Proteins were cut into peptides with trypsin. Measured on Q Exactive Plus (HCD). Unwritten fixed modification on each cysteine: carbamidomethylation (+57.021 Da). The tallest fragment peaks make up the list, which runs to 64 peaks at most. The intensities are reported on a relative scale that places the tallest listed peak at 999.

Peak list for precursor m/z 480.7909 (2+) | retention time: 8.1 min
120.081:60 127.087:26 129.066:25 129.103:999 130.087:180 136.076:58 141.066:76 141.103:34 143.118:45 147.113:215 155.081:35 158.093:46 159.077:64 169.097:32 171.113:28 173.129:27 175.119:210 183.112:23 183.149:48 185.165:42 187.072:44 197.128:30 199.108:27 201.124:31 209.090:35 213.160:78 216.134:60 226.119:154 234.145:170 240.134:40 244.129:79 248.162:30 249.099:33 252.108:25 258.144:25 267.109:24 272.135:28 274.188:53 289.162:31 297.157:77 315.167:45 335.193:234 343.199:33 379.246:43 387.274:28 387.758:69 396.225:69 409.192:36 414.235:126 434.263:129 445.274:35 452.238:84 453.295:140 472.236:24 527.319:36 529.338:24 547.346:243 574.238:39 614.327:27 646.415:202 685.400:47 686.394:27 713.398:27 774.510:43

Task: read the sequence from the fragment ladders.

Since the precursor at m/z 480.7909 has charge 2+, its neutral mass is 959.567 Da.

y series, reading in from the C-terminus, initial value water plus a proton (19.018):
y1 147.113: +128.095 = K
y2 234.145: +87.032 = S
y3 335.193: +101.048 = T
y4 434.263: +99.070 = V
y5 547.346: +113.083 = L/I
y6 646.415: +99.069 = V
y7 774.510: +128.095 = K
From the final y ion to the whole peptide (MH+): 186.06 = a gap that fits W, or A + D, or E + G (order open)

b ions in order from the N-terminus, measured from a proton (1.007):
b? 187.072: +186.065 = a gap that fits W, or A + D, or E + G (order open)
b? 315.167: +128.095 = K
b? 414.235: +99.068 = V
b? 527.319: +113.084 = L/I

Together the steps give {186.065}KVLVTSK, with each open stretch written as its mass. Leu and Ile weigh the same, so both are written L.

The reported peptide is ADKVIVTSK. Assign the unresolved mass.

186.065 Da is AD, whose residues add up to 186.064.
The peptide's calculated mass is 959.565 Da.

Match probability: 99%
Peak identities: 129.103 = y1-H2O; 130.087 = y1-NH3; 147.113 = y1; 159.077 = a2; 173.129 = internal VT-CO; 183.112 = internal VT-H2O; 185.165 = internal VI-CO; 187.072 = b2; 199.108 = b4-NH3²⁺; 201.124 = internal VT; 213.160 = internal VI; 216.134 = y2-H2O; 234.145 = y2; 244.129 = internal DK; 297.157 = b3-H2O; 315.167 = b3; 335.193 = y3; 343.199 = internal DKV; 379.246 = y7-NH3²⁺; 387.758 = y7²⁺; 396.225 = b4-H2O; 414.235 = b4; 434.263 = y4; 445.274 = y8²⁺; 527.319 = b5; 529.338 = y5-H2O; 547.346 = y5; 646.415 = y6; 774.510 = y7